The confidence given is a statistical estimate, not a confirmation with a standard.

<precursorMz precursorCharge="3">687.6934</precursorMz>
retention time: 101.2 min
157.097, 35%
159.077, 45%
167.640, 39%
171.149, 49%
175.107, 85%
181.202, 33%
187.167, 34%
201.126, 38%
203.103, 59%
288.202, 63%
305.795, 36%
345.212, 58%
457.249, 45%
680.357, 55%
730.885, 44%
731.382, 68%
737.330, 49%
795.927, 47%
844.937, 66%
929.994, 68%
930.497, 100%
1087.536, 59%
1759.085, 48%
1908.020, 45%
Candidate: TTGIVETHFTFKELYFK 0.90
Molecular formula: C99H145N21O27
Monoisotopic mass: 2060.0619 Da
Mass error: -1.7 ppm
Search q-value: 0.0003
Observed mass: 2060.058 Da
Order not shown by the fragments: G3-I4, V5-E6, H8-T10, F11-L14, Y15-K17
Identified fragments: y3 457.249, y10²⁺ 680.357, y11²⁺ 730.885, y13²⁺ 844.937, y15²⁺ 929.994, b2 203.103, b10 1087.536, a2 175.107, y11²⁺ M+1 731.382, y15²⁺ M+1 930.497

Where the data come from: The sample derives from Mus musculus. The sample was digested using trypsin. These are HCD spectra acquired on Orbitrap Exploris 480.